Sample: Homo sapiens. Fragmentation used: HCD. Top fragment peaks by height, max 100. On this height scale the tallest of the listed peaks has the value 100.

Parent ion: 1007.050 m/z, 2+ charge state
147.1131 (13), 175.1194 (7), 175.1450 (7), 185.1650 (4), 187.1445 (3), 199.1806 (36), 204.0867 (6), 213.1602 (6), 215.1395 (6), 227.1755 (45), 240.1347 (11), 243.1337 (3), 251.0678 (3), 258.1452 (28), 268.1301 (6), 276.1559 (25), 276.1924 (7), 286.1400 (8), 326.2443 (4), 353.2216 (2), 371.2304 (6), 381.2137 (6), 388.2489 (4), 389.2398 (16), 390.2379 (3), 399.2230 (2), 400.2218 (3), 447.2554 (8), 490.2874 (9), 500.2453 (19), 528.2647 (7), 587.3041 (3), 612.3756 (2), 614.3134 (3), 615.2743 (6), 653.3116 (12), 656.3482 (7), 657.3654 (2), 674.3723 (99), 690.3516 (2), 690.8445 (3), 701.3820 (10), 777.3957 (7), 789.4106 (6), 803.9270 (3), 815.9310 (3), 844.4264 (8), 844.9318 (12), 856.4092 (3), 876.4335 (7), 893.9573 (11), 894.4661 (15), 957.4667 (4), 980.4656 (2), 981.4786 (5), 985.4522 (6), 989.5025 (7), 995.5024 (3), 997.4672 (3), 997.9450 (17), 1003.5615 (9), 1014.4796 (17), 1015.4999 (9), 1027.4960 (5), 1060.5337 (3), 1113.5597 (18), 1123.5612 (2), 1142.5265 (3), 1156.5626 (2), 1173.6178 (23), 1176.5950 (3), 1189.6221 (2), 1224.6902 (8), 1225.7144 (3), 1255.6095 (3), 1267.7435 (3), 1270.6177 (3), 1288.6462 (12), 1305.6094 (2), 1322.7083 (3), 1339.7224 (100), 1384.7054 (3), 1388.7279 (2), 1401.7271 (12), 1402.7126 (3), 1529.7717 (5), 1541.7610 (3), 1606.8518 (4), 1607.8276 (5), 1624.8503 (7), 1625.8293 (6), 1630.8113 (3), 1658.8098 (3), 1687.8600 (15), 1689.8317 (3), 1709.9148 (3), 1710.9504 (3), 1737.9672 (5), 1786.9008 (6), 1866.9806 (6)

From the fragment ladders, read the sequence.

The precursor m/z of 1007.050 at charge 2+ translates to a neutral mass of 2012.085 Da.

y series (read from the C-terminus; start 19.018, water plus a proton):
y1 147.1131: +128.0953 = K
y2 276.1559: +129.0428 = E
y3 389.2398: +113.0839 = L/I
y4 490.2874: +101.0476 = T
y6 674.3723: +184.0849 = a gap that may be P + S (this step gives no order)
y7 789.4106: +115.0383 = D
y9 1060.5337: +271.1231 = a gap that may be D + R (this step gives no order)
y10 1173.6178: +113.0841 = L/I
y11 1288.6462: +115.0284 = D
y12 1401.7271: +113.0809 = L/I
y13 1529.7717: +128.0446 = Q
y14 1630.8113: +101.0396 = T
y 1786.9008: +156.0895 = a gap that may be R, or G + V (this step gives no order)
End of the y ladder to MH+: 226.19 = a gap, left open

The b-ion series, read from the N-terminus, with a start of 1.007 (one proton):
b2 227.1755: +226.1682 = a gap consistent with L/I + L/I
b3 326.2443: +99.0688 = V
b 612.3756: +286.1313 = a gap, left open
b 1224.6902: +612.3146 = a gap, left open
b 1339.7224: +115.0322 = D
b 1624.8503: +285.1279 = a gap that may be E + R, or V + W (this step gives no order)
b 1866.9806: +242.1303 = a gap that may be E + L/I, or K + N (this step gives no order)
Delta mass, final b ion to full peptide (MH+ minus water): 128.10 = K

Joining the ladders at b 326.2443 and y 1630.8113: 57.04 = G

Reading, N- to C-terminus: [226.1682]VGTQLDL[271.1231]D[184.0849]TLEK (unresolved stretches are given as masses). Leu and Ile weigh the same, so both are written L.

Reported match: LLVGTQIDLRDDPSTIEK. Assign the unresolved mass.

Gap 226.1682 -> LL (226.168)
Gap 271.1231 -> RD (271.128)
Gap 184.0849 -> PS (184.085)
The whole peptide comes to 2012.079 Da, against 2012.085 measured.

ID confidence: 0.99
Peak assignments: 147.1131 is y1; 185.1650 is internal LV-CO; 187.1445 is internal TI-CO; 199.1806 is a2; 213.1602 is internal LV; 215.1395 is internal TI; 227.1755 is b2; 243.1337 is internal IE; 258.1452 is y2-H2O; 268.1301 is internal PST-H2O; 276.1559 is y2; 286.1400 is internal PST; 326.2443 is b3; 371.2304 is y3-H2O; 389.2398 is y3; 399.2230 is internal PSTI; 400.2218 is internal GTQI; 490.2874 is y4; 500.2453 is internal DLRD; 528.2647 is internal PSTIE; 587.3041 is y10 2+; 612.3756 is b6; 674.3723 is y6; 789.4106 is y7; 803.9270 is b15-H2O 2+; 815.9310 is y14 2+; 844.4264 is y15 2+; 844.9318 is y15 2+ isotope; 893.9573 is y16 2+; 894.4661 is y16 2+ isotope; 1060.5337 is y9; 1156.5626 is y10-NH3; 1173.6178 is y10; 1224.6902 is b11; 1270.6177 is y11-H2O; 1288.6462 is y11; 1322.7083 is b12-NH3; 1339.7224 is b12; 1384.7054 is y12-NH3; 1401.7271 is y12; 1529.7717 is y13; 1606.8518 is b15-H2O; 1607.8276 is b15-NH3; 1624.8503 is b15; 1630.8113 is y14; 1687.8600 is y15; 1737.9672 is b16; 1786.9008 is y16; 1866.9806 is b17